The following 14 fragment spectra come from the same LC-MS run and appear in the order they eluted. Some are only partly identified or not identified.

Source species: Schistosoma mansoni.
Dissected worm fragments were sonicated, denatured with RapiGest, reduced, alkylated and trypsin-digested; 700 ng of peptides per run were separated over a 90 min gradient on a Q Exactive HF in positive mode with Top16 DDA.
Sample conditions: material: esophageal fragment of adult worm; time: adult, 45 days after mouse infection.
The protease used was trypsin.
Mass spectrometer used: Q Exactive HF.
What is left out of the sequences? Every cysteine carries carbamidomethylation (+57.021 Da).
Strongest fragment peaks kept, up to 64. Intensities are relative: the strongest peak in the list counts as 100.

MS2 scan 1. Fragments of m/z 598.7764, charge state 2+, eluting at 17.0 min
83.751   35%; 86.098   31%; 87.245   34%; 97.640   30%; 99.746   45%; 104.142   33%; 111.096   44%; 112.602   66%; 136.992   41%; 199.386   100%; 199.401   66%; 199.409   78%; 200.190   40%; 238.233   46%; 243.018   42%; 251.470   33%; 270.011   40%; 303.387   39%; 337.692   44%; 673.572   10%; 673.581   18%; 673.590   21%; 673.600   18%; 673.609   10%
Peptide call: unassigned

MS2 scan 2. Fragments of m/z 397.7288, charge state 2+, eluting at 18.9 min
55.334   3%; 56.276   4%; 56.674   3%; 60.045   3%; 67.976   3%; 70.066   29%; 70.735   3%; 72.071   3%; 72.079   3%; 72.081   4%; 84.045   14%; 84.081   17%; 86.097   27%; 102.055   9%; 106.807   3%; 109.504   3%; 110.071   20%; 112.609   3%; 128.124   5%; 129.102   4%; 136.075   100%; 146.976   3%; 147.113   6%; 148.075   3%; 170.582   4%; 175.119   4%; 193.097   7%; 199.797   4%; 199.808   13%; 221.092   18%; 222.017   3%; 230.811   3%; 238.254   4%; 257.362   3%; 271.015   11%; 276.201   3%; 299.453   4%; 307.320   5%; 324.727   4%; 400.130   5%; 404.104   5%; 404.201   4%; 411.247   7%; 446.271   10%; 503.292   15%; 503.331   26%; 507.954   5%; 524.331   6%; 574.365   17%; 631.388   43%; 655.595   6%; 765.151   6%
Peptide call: YGASLRK (possible, 55%); alternatively other (possible, 45%)
Fragment matches: 60.045 (immonium S) | 84.081 (immonium K-NH3) | 86.097 (immonium L/I) | 129.102 (y1-H2O) | 136.075 (immonium Y) | 147.113 (y1) | 193.097 (a2) | 221.092 (b2) | 503.331 (y4) | 574.365 (y5) | 631.388 (y6)

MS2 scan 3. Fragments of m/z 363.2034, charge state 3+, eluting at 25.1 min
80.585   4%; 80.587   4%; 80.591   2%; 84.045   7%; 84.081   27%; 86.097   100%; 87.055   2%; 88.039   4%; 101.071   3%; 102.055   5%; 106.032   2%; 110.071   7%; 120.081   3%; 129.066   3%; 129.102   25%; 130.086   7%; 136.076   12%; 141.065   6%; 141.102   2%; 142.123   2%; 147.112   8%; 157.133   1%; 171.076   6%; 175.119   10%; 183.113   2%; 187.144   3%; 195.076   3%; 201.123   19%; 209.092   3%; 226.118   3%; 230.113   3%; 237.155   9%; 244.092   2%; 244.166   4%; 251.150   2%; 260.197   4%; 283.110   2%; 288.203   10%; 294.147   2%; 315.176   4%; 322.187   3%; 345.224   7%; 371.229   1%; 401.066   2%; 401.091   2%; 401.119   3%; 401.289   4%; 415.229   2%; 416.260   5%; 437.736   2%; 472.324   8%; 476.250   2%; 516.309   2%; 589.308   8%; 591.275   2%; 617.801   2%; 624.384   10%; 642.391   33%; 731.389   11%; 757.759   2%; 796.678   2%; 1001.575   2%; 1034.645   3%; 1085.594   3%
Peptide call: no peptide assigned

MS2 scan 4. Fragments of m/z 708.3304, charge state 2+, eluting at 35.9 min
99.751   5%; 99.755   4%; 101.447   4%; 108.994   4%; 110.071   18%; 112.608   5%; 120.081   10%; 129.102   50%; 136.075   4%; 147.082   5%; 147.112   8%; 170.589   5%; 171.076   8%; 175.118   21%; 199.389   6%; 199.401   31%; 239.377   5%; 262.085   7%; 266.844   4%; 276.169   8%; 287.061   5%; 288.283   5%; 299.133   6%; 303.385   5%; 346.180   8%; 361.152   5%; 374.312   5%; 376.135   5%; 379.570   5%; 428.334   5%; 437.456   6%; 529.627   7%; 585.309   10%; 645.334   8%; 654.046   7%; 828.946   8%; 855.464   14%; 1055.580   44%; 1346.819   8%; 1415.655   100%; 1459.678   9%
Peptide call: no reliable match

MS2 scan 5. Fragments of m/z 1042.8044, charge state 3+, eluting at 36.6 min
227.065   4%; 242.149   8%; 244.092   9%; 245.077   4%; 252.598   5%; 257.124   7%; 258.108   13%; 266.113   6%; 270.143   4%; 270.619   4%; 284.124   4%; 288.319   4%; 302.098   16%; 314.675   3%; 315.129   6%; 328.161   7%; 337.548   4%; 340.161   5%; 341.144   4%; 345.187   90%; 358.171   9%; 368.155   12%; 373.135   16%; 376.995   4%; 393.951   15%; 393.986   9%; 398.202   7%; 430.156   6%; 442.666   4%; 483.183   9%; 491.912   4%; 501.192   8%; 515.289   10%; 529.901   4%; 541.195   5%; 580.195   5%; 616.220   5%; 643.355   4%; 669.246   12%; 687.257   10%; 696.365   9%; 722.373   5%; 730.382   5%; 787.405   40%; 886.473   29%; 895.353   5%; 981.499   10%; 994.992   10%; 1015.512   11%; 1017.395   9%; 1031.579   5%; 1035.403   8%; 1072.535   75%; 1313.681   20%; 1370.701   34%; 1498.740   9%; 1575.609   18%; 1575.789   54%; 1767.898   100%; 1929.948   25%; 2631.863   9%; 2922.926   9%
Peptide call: no peptide assigned

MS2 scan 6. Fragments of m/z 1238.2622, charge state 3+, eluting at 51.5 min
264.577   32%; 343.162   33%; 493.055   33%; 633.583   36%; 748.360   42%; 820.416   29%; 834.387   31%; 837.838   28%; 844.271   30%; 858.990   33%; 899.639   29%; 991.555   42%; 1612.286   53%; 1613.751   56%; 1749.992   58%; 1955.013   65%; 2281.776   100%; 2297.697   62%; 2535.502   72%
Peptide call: unknown

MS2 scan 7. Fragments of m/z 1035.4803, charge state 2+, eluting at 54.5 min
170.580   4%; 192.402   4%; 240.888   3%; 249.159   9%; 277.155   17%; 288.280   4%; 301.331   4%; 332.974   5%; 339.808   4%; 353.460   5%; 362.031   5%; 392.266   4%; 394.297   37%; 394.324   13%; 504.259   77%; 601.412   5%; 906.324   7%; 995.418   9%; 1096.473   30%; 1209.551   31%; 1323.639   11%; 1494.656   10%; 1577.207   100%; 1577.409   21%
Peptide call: LYVAEYQNENNLDPMTR (possible, 60%); alternatively other (possible, 40%)
Fragment matches: 249.159 (a2) | 277.155 (b2) | 504.259 (y4) | 1494.656 (y12)

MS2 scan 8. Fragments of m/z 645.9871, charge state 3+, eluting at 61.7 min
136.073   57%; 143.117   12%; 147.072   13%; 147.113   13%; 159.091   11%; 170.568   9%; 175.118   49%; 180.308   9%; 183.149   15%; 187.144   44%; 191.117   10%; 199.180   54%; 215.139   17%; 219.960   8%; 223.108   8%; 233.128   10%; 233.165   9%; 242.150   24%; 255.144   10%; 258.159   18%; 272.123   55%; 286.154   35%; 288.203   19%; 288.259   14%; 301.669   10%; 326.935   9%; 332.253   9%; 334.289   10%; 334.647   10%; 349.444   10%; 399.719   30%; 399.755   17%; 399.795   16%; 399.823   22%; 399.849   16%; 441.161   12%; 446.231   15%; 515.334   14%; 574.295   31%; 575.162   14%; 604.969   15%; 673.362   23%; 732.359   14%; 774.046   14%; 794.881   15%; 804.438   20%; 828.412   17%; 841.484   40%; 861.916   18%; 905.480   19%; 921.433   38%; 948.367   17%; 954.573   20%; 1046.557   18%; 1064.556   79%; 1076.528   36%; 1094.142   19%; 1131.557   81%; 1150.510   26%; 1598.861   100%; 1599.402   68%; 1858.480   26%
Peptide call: TLDSWRDEFLVQSSPR (probable, 85%); alternatively other (unlikely, 15%)
Fragment matches: 159.091 (immonium W) | 175.118 (y1) | 187.144 (a2) | 215.139 (b2) | 255.144 (y2-NH3) | 446.231 (y4) | 574.295 (y5) | 673.362 (y6) | 1150.510 (b9)

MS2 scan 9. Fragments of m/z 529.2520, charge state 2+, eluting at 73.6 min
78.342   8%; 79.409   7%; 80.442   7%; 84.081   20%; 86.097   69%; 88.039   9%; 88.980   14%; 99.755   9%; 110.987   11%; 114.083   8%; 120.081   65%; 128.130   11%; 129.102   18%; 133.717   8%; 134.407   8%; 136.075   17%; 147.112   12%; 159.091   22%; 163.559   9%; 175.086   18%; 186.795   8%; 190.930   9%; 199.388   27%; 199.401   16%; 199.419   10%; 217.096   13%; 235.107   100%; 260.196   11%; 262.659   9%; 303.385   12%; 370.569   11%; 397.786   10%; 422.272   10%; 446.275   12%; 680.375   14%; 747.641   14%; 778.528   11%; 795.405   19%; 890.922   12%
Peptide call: DFDSFWLK (probable, 85%); alternatively other (unlikely, 15%)
Fragment matches: 84.081 (immonium K-NH3) | 86.097 (immonium L/I) | 88.039 (a1) | 120.081 (immonium F) | 129.102 (y1-H2O) | 147.112 (y1) | 159.091 (immonium W) | 235.107 (a2) | 260.196 (y2) | 446.275 (y3) | 680.375 (y5) | 795.405 (y6)

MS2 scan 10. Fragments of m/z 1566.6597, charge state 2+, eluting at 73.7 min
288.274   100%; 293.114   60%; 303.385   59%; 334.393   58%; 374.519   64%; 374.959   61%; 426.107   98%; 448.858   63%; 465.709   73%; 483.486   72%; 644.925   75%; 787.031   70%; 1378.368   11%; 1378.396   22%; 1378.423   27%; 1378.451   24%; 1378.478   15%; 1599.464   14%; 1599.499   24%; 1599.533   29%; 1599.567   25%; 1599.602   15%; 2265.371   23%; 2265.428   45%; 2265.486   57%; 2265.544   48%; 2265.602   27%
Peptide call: unassigned

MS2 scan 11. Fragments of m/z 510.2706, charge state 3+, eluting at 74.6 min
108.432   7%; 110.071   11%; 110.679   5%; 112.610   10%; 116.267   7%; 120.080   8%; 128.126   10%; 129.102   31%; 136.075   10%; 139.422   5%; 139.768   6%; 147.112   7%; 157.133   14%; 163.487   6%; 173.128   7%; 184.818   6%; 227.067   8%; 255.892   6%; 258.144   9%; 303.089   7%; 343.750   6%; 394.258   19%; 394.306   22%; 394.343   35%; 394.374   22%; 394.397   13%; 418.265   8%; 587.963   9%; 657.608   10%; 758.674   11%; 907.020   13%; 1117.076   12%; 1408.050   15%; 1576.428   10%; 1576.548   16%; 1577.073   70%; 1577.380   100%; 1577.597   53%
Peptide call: no reliable match

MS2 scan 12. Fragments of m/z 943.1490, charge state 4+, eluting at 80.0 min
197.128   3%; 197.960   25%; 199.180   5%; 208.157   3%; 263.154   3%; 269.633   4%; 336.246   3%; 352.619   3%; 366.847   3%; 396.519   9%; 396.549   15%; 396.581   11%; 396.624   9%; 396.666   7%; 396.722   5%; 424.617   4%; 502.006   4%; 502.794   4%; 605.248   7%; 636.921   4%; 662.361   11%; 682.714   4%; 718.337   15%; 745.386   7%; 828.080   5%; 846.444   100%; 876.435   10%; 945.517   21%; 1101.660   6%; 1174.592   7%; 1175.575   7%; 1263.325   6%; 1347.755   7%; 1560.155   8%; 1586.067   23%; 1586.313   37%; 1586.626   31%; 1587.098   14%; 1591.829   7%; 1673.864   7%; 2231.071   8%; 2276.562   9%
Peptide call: no peptide assigned

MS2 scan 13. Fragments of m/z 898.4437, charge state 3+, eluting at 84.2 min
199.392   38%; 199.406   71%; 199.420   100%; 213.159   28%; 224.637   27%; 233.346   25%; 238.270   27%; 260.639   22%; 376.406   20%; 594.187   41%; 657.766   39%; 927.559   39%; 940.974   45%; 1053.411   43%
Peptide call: unknown

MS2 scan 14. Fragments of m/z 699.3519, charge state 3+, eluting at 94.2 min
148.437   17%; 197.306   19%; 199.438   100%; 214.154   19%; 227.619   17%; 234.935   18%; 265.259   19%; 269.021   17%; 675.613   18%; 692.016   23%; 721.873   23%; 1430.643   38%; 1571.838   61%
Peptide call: no confident match